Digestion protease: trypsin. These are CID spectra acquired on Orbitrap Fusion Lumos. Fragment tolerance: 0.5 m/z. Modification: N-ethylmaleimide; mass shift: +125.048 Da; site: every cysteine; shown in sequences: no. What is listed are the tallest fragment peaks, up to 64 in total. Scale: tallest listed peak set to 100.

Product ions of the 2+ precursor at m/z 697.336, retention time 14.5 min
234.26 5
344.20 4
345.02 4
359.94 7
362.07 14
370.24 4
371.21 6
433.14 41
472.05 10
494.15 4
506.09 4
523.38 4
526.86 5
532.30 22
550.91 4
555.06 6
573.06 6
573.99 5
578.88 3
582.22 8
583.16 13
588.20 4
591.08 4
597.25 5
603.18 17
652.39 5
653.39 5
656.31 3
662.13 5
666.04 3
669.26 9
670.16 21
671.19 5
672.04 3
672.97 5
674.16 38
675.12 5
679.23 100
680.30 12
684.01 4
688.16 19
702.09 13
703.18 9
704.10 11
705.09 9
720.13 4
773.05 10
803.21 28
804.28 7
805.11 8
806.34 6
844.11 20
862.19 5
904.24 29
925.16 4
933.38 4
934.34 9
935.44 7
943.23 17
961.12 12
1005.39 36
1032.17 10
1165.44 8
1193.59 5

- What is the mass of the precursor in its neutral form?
  1392.657 Da = 2 × (m/z − 1.00728).

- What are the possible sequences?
  * EAGMTTEAAVAQSK (secure, 99%)

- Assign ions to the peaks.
  y3 = 362.07 | y4 = 433.14 | y5 = 532.30 | y6 = 603.18 | y7 = 674.16 | y8 = 803.21 | y9 = 904.24 | y10 = 1005.39 | y12 = 1193.59 | y12^2 = 597.25 | b6 = 591.08 | b7 = 720.13 | b9 = 862.19 | b10 = 961.12 | b11 = 1032.17 | y3-17 = 345.02 | y7-18 = 656.31 | b5-18 = 472.05 | b6-18 = 573.06 | b7-18 = 702.09 | b8-18 = 773.05 | b9-18 = 844.11 | b10-18 = 943.23 | p-18^2 = 688.16 | y7 M+1 = 675.12 | y8 M+1 = 804.28

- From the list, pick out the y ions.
  y3, y4, y5, y6, y7, y8, y9, y10 and y12.

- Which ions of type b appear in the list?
  b6, b7, b9, b10 and b11.